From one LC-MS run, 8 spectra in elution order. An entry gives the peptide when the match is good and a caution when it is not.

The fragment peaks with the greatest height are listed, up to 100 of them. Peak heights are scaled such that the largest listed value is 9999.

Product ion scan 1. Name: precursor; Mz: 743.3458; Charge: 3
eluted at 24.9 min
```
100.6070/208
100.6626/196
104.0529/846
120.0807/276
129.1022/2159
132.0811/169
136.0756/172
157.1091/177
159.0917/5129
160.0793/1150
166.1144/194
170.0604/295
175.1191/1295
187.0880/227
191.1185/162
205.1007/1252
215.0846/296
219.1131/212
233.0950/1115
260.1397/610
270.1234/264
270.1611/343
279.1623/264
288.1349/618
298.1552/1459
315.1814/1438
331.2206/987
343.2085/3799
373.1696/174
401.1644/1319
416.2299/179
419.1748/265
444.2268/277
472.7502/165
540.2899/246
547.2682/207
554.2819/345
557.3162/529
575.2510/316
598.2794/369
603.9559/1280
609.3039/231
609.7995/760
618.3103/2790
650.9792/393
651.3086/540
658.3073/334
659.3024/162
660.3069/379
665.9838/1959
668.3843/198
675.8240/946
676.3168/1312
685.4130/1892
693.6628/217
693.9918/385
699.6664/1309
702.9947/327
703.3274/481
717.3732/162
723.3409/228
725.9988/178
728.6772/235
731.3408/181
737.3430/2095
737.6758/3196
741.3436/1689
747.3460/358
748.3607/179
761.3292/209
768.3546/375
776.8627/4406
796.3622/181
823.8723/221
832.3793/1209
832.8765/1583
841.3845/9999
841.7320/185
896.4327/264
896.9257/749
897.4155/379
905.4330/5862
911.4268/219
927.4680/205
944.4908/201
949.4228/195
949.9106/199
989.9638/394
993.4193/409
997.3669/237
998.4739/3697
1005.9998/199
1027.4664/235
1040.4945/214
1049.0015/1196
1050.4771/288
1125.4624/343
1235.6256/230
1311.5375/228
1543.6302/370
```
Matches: {"MTWKEAMDQYGSDKPERR": "99%"}
Residues the ladder does not order: G11-D13, P15-E16
Fragment assignments: 104.0529 = immonium M, 136.0756 = immonium Y, 157.1091 = y1-18, 159.0917 = immonium W, 166.1144 = y2^2+, 175.1191 = y1, 205.1007 = a2, 215.0846 = b2-18, 233.0950 = b2, 260.1397 = internal TW-28, 270.1234 = internal TW-18, 279.1623 = y4^2+, 288.1349 = internal TW, 315.1814 = internal WK, 331.2206 = y2, 343.2085 = y5^2+, 401.1644 = b3-18, 416.2299 = internal TWK, 419.1748 = b3, 444.2268 = internal WKE, 472.7502 = y8^2+, 540.2899 = y4-17, 547.2682 = b4, 554.2819 = y9^2+, 557.3162 = y4, 603.9559 = y15^3+, 609.3039 = y10-18^2+, 609.7995 = y10-17^2+, 618.3103 = y10^2+, 658.3073 = b5-18, 665.9838 = y16^3+, 668.3843 = y5-17, 675.8240 = y11^2+, 676.3168 = b5, 685.4130 = y5, 699.6664 = y17^3+, 737.3430 = precursor-18^3+, 737.6758 = precursor-17^3+, 741.3436 = y12^2+, 747.3460 = b6, 768.3546 = y13-17^2+, 776.8627 = y13^2+, 832.3793 = y14-18^2+, 832.8765 = y14-17^2+, 841.3845 = y14^2+, 896.4327 = y15-18^2+, 896.9257 = y15-17^2+, 905.4330 = y15^2+, 927.4680 = y8-17, 944.4908 = y8, 989.9638 = y16-17^2+, 993.4193 = b8, 998.4739 = y16^2+, 1027.4664 = b17^2+, 1040.4945 = y17-17^2+, 1049.0015 = y17^2+, 1235.6256 = y10, 1543.6302 = b13

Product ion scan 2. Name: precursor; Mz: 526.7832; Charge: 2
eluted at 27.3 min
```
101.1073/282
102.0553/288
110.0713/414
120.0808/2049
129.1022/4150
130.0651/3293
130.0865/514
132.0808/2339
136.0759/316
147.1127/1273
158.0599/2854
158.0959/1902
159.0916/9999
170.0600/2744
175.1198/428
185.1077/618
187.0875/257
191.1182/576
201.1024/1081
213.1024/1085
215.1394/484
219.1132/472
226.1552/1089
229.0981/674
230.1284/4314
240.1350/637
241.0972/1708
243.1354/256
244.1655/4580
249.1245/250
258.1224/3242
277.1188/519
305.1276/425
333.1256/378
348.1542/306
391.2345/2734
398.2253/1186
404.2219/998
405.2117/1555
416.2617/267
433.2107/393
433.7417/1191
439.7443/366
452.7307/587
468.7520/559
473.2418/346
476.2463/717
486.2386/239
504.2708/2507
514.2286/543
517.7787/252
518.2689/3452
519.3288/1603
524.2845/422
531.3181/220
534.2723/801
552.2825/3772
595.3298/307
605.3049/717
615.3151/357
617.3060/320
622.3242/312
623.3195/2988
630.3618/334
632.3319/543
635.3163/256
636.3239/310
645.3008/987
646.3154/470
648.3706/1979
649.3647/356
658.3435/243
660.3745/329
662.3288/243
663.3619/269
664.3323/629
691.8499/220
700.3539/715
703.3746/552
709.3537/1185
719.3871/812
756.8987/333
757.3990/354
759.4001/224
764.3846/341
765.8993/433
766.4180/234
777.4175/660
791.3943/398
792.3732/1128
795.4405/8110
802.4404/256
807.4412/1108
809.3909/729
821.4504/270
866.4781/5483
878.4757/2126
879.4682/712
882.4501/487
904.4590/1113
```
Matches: {"WAFEKFPK": "99%"}
Residues the ladder does not order: none
Fragment assignments: 101.1073 = immonium K, 102.0553 = immonium E, 120.0808 = immonium F, 129.1022 = y1-18, 130.0865 = y1-17, 147.1127 = y1, 159.0916 = immonium W, 191.1182 = internal AF-28, 219.1132 = internal AF, 226.1552 = y2-18, 230.1284 = a2, 244.1655 = y2, 249.1245 = internal FE-28, 258.1224 = b2, 277.1188 = internal FE, 348.1542 = internal AFE, 391.2345 = y3, 398.2253 = y6^2+, 405.2117 = internal FEK, 433.7417 = y7^2+, 476.2463 = internal AFEK, 517.7787 = precursor-18^2+, 518.2689 = precursor-17^2+, 519.3288 = y4, 552.2825 = internal FEKF, 630.3618 = y5-18, 645.3008 = b5-17, 648.3706 = y5, 662.3288 = b5, 791.3943 = b6-18, 792.3732 = b6-17, 795.4405 = y6, 809.3909 = b6, 866.4781 = y7
Looks chimeric with: SGKYDILVATDVAAR (3+, m/z 526.96): 175.1198 = y1, 416.2617 = y4, 632.3319 = y6, 664.3323 = b6, 703.3746 = y7, 777.4175 = b7, 802.4404 = y8

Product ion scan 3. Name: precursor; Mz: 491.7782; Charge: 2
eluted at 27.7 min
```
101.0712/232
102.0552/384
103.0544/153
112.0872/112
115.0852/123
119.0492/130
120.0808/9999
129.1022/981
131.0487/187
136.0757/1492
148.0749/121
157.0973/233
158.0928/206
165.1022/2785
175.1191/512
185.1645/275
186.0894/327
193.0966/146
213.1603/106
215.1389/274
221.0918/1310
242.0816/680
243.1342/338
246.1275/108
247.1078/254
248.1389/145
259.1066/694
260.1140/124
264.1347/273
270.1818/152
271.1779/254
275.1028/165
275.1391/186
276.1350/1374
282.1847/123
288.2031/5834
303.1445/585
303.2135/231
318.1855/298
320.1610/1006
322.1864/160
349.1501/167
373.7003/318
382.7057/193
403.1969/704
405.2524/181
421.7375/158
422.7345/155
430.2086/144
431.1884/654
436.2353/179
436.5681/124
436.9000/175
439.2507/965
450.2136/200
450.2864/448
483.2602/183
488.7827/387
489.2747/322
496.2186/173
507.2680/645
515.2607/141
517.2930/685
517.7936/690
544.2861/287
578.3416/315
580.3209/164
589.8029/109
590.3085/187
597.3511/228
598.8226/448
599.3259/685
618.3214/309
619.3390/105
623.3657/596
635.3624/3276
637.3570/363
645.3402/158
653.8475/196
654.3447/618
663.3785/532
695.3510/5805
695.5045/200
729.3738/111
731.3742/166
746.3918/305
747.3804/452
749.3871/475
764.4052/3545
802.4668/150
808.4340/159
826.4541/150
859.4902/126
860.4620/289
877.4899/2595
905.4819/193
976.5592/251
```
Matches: {"YRFLDLR": "65%", "something unlisted": "35%"}
Fragment assignments: 112.0872 = immonium R-17, 120.0808 = immonium F, 136.0757 = immonium Y, 158.0928 = y1-17, 175.1191 = y1, 271.1779 = y2-17, 288.2031 = y2, 303.1445 = b2-17, 450.2136 = b3-17, 483.2602 = precursor-17^2+, 580.3209 = b4, 663.3785 = y5, 695.3510 = b5, 808.4340 = b6
Looks chimeric with: FQYGVLEGQFRK (3+, m/z 491.26): 276.1350 = b2, 303.2135 = y2, 496.2186 = b4, 578.3416 = y4, 635.3624 = y5, 764.4052 = y6, 877.4899 = y7, 976.5592 = y8

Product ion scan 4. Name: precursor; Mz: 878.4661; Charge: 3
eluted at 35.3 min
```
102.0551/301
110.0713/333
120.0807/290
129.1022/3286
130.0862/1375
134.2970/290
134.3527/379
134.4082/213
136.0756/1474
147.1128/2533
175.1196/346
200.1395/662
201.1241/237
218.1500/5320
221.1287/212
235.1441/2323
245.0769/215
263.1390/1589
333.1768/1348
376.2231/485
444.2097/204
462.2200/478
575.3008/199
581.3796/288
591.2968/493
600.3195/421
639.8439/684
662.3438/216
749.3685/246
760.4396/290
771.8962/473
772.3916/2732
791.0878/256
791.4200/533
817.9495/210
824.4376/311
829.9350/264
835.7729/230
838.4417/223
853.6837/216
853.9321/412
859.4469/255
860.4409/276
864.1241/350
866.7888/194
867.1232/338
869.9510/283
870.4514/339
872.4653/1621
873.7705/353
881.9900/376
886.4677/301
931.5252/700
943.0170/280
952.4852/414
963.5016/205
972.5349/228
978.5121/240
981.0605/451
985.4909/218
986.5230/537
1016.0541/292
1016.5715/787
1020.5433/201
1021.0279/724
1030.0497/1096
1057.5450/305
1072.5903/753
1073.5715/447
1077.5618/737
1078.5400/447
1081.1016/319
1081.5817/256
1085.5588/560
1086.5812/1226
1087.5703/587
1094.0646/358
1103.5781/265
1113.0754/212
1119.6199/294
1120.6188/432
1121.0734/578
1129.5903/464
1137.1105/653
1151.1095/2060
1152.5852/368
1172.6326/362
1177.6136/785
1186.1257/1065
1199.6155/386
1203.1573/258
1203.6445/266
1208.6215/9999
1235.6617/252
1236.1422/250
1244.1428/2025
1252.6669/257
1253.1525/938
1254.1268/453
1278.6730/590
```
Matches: {"YVLAGGYYRRPLNFTLSSLEDAK": "99%"}
Residues the ladder does not order: G5-R10, P11-F14
Fragment assignments: 102.0551 = immonium E, 120.0807 = immonium F, 129.1022 = y1-18, 130.0862 = y1-17, 136.0756 = immonium Y, 147.1128 = y1, 200.1395 = y2-18, 201.1241 = y2-17, 218.1500 = y2, 235.1441 = a2, 245.0769 = internal ED, 263.1390 = b2, 333.1768 = y3, 376.2231 = b3, 444.2097 = y4-18, 462.2200 = y4, 575.3008 = y5, 600.3195 = b10^2+, 639.8439 = b11-18^2+, 749.3685 = y7, 791.0878 = y21^3+, 791.4200 = y21^3+ 13C, 872.4653 = precursor-18^3+, 886.4677 = b15^2+, 943.0170 = b16^2+, 963.5016 = y9, 986.5230 = b17^2+, 1021.0279 = b18-18^2+, 1030.0497 = b18^2+, 1085.5588 = y19-17^2+, 1086.5812 = b19^2+, 1094.0646 = y19^2+, 1121.0734 = y20-17^2+, 1129.5903 = y20^2+, 1151.1095 = b20^2+, 1177.6136 = y21-17^2+, 1186.1257 = y21^2+, 1208.6215 = b21^2+, 1235.6617 = y22^2+, 1244.1428 = b22^2+, 1278.6730 = b11-18

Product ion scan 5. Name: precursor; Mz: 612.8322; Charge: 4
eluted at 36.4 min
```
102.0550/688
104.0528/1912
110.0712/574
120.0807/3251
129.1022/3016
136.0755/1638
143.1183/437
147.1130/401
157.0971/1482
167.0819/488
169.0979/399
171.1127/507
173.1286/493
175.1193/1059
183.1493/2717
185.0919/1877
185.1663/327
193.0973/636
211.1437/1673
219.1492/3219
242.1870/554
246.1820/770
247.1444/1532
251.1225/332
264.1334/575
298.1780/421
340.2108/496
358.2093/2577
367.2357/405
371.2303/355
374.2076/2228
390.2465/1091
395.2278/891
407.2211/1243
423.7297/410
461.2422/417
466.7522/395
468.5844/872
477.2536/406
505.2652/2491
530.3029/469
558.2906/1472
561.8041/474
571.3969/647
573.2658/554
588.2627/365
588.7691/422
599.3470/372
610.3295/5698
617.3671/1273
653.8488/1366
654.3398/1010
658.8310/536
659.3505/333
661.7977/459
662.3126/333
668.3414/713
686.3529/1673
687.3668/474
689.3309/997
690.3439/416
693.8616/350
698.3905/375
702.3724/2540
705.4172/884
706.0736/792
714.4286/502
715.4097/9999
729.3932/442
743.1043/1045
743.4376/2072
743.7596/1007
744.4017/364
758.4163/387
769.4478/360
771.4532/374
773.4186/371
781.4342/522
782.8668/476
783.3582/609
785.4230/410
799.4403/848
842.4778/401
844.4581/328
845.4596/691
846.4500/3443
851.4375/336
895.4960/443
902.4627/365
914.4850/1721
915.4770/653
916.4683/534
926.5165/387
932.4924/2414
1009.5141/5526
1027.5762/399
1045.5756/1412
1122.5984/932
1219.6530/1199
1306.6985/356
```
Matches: {"FVLKEPMSLPSPIYMPIDSKR": "99%"}
Residues the ladder does not order: F1-V2, L3-K4, P6-M7, P16-I17, S19-K20
Fragment assignments: 102.0550 = immonium E, 104.0528 = immonium M, 120.0807 = immonium F, 136.0755 = immonium Y, 157.0971 = internal PS-28, 167.0819 = internal PS-18, 169.0979 = y4^3+, 175.1193 = y1, 183.1493 = internal LP-28, 185.0919 = internal PS, 211.1437 = internal LP, 219.1492 = a2, 242.1870 = internal LK, 247.1444 = b2, 298.1780 = internal SLP, 358.2093 = y6^2+, 371.2303 = internal LKE, 374.2076 = internal PIY, 390.2465 = y3, 395.2278 = internal LPSP, 407.2211 = y10^3+, 423.7297 = y7^2+, 461.2422 = internal SPIY, 466.7522 = b8^2+, 468.5844 = y12^3+, 558.2906 = internal PSPIY, 561.8041 = y9^2+, 610.3295 = y10^2+, 617.3671 = b5, 653.8488 = y11^2+, 654.3398 = y17^3+, 689.3309 = internal PSPIYM, 693.8616 = y12-17^2+, 698.3905 = y6-17, 702.3724 = y12^2+, 715.4097 = y6, 845.4596 = b7, 846.4500 = y7, 914.4850 = b8-18, 932.4924 = b8, 1009.5141 = y8, 1045.5756 = b9, 1122.5984 = y9, 1219.6530 = y10

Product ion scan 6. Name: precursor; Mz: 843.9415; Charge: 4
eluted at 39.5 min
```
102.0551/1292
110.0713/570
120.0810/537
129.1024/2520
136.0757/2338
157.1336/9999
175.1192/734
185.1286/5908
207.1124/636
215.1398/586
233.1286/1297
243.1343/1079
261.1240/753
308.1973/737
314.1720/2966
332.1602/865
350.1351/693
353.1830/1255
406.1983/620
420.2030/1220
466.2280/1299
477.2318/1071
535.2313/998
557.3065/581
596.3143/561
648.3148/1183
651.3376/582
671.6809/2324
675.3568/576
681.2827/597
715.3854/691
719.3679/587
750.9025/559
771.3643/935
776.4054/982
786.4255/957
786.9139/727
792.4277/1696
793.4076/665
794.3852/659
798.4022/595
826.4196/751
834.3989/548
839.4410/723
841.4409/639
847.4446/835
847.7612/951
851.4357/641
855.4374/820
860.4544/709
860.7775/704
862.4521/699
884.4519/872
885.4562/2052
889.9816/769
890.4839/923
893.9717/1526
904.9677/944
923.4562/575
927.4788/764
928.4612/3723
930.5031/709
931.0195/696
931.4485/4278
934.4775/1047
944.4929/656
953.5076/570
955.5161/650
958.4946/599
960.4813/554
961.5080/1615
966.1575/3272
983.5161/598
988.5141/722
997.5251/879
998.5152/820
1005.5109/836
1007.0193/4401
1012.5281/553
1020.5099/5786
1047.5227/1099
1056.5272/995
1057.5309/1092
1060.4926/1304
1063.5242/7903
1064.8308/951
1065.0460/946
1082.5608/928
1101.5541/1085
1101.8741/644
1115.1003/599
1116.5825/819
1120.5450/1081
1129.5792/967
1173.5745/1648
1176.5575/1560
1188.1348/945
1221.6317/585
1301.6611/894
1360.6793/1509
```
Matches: {"(-17.03)-QGIALEAQGFPNAVNTPHFPSVILRPGQSSTR": "60%", "something unlisted": "40%"}
Fragment assignments: 102.0551 = immonium E, 110.0713 = immonium H, 120.0810 = immonium F, 175.1192 = y1, 353.1830 = b4, 776.4054 = b8-18, 792.4277 = y22^3+, 834.3989 = b9-17, 839.4410 = precursor-18^4+, 841.4409 = y23^3+, 851.4357 = b9, 860.4544 = y24^3+, 889.9816 = y16^2+, 890.4839 = y16^2+ 13C, 988.5141 = y18-18^2+, 997.5251 = y18^2+, 1188.1348 = y22^2+
Looks chimeric with: ALEYLEIARDADPESQAAKKLEPWIDNMR (4+, m/z 843.93): 185.1286 = b2, 314.1720 = b3, 420.2030 = y3, 477.2318 = b4, 535.2313 = y4, 648.3148 = y5, 931.4485 = y7, 1060.4926 = y8, 1173.5745 = y9, 1301.6611 = y10, 1360.6793 = b12

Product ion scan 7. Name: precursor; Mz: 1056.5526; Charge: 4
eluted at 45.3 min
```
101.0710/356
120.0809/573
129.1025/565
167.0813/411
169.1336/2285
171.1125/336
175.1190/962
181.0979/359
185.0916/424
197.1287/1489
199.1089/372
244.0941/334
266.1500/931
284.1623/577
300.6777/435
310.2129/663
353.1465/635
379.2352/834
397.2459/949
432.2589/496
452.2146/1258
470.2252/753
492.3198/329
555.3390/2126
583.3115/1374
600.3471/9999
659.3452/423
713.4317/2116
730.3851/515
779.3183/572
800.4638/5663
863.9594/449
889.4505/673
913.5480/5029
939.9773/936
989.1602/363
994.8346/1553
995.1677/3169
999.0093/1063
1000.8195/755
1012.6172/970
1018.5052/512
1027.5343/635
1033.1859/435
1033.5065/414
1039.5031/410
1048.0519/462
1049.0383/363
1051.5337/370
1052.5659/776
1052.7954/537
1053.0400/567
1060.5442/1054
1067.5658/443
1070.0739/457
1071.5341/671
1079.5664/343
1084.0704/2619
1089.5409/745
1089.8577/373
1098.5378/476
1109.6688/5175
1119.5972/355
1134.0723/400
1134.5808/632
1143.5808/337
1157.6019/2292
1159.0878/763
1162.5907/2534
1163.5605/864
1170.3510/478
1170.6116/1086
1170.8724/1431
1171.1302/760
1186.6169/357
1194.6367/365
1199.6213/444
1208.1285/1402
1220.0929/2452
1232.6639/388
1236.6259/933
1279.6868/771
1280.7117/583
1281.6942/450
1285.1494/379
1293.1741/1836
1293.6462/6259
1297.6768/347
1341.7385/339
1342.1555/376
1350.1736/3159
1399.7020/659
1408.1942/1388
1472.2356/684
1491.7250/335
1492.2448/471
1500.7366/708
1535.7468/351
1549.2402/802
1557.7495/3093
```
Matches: {"AWAGERPVSILTDDETVRGIFTGIDDQGNPVLSLPAGTVR": "99%"}
Residues the ladder does not order: A1-V8, S9-I10, L11-T12, D13-R18, P35-A36, G37-V39
Fragment assignments: 101.0710 = immonium Q, 120.0809 = immonium F, 169.1336 = internal PV-28, 171.1125 = internal GI, 175.1190 = y1, 197.1287 = internal PV, 244.0941 = internal DQ, 266.1500 = internal PVS-18, 284.1623 = internal PVS, 300.6777 = y6^2+, 310.2129 = internal PVL, 397.2459 = internal PVSI, 432.2589 = y4, 555.3390 = y11^2+, 583.3115 = y6-17, 600.3471 = y6, 713.4317 = y7, 800.4638 = y8, 913.5480 = y9, 999.0093 = b18^2+, 1000.8195 = b28^3+, 1012.6172 = y10, 1018.5052 = b19-18^2+, 1027.5343 = b19^2+, 1067.5658 = b10, 1084.0704 = b20^2+, 1109.6688 = y11, 1119.5972 = y32^3+, 1157.6019 = b21^2+, 1199.6213 = b22-17^2+, 1208.1285 = b22^2+, 1232.6639 = y24-18^2+, 1236.6259 = b23^2+, 1281.6942 = b12, 1293.1741 = b24^2+, 1342.1555 = b25-17^2+, 1399.7020 = b26-17^2+, 1408.1942 = b26^2+, 1472.2356 = b27^2+, 1491.7250 = b28-18^2+, 1492.2448 = b28-17^2+, 1500.7366 = b28^2+, 1549.2402 = b29-17^2+, 1557.7495 = b29^2+

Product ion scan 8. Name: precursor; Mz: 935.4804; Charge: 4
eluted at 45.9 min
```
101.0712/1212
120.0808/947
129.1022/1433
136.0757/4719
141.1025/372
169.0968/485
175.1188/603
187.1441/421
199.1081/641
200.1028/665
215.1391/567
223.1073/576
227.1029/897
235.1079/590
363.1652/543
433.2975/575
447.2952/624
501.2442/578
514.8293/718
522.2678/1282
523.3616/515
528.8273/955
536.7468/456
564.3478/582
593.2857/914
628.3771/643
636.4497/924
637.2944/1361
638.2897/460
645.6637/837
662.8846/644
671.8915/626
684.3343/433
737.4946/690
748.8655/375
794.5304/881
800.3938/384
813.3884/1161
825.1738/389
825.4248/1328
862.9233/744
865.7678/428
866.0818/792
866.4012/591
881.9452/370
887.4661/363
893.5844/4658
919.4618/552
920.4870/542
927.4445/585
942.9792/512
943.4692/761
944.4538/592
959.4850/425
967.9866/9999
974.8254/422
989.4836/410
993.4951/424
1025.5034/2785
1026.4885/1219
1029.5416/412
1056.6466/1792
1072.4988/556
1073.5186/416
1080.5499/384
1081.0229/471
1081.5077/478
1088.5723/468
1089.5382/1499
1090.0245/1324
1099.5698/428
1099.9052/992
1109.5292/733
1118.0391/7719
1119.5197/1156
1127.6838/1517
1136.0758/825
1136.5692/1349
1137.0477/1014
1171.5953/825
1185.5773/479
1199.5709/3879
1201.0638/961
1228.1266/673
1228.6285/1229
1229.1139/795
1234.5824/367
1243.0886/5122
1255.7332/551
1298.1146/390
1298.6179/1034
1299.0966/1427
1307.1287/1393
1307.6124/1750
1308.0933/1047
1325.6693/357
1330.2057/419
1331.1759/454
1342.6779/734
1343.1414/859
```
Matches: {"THYVPSQMQLVIAGDITPEQGKAWVEKYFGSMK": "90%"}
Residues the ladder does not order: T1-V4, P5-Q7, M8-Q9, G14-I16, P18-V25, E26-K33
Fragment assignments: 101.0712 = immonium Q, 120.0808 = immonium F, 129.1022 = y1-18, 136.0757 = immonium Y, 501.2442 = b4, 536.7468 = b9^2+, 593.2857 = b10^2+, 813.3884 = b7, 919.4618 = b17-17^2+, 942.9792 = y16^2+, 967.9866 = b18-17^2+, 989.4836 = y8, 993.4951 = y17^2+, 1072.4988 = b9, 1136.0758 = y20^2+, 1136.5692 = y20^2+ 13C, 1171.5953 = y21^2+, 1185.5773 = b10, 1228.1266 = y22^2+, 1228.6285 = y22^2+ 13C, 1325.6693 = y24-17^2+

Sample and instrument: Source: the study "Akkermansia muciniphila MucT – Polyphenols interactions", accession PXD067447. Origin (species): Akkermansia muciniphila ATCC BAA-835. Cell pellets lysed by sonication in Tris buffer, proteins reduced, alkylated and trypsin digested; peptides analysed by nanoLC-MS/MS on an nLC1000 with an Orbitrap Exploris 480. Sample details: strain: MucT (ATCC BAA-835); material: cells; medium: basal medium; treatment: vehicle control; time: 21 h. Peptides were produced with trypsin as the protease. Data were collected with HCD fragmentation on Orbitrap Exploris 480.